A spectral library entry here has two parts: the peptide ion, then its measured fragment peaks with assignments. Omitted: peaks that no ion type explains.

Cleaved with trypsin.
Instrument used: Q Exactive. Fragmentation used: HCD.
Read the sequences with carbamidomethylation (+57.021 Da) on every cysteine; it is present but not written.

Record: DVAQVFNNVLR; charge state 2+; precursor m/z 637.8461
101.072;12 imm Q
120.081;16 imm F
175.119;24 y1
187.108;89 a2
200.103;41 int(AQ)
215.103;66 b2
286.141;18 b3
381.711;8 y6^2
414.199;9 b4
615.354;26 y5
762.427;100 y6
861.497;75 y7
972.528;18 y8-NH3
989.565;39 y8
1060.586;36 y9
ID confidence: 0.99

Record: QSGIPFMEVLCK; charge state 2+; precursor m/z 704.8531
101.072;10 a1
198.088;26 b2-H2O
216.098;38 b2
255.110;16 b3-H2O
273.119;42 b3
307.144;20 y2
368.191;18 b4-H2O
386.202;12 b4
420.227;17 y3
505.212;34 int(PFME)
512.253;19 y8^2
604.281;29 int(PFMEV)
695.841;13 precursor-H2O^2
717.362;9 int(PFMEVL)
779.376;22 y6
1023.503;100 y8
ID confidence: 0.99

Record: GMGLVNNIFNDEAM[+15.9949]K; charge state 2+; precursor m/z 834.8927
120.081;66 imm F
246.090;73 b3
331.181;87 a4
359.174;54 b4
365.186;55 y3
609.258;45 y5
723.302;48 y6
806.364;53 y14^2
852.345;56 y7-H2O
870.369;65 y7
1211.529;100 y10
1310.600;55 y11
ID confidence: 0.99

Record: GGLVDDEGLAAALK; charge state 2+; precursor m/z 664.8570
129.102;9 y1-H2O
130.086;6 y1-NH3
147.113;14 y1
185.165;12 int(LV-CO)
187.108;4 int(VD-CO)
200.139;14 a3
213.160;4 int(LV)
214.119;4 int(AAA)
215.102;5 int(VD)
228.134;97 b3
245.078;3 int(DE)
260.197;10 y2
299.207;19 a4
302.099;4 int(DEG)
313.189;3 int(GLAA)
327.202;9 b4
330.132;4 int(VDD)
331.234;19 y3
402.271;19 y4
414.232;3 a5
415.182;2 int(DEGL)
417.126;5 int(DDEG)
424.219;4 b5-H2O
442.232;4 b5
473.309;20 y5
557.256;3 b6
586.392;5 y6
643.414;30 y7
715.329;2 a8
725.305;5 b8-H2O
743.322;10 b8
754.439;4 y8-H2O
772.457;23 y8
856.398;3 b9
887.484;33 y9
984.497;5 y10-H2O
1002.511;100 y10
1101.581;31 y11
ID confidence: 0.99

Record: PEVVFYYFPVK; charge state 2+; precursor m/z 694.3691
120.081;17 imm F
147.112;14 y1
199.108;57 a2
227.102;100 b2
311.140;17 int(FY)
326.172;42 b3
343.235;68 y3
735.377;16 b6
963.498;26 y7
1062.559;25 y8
ID confidence: 0.99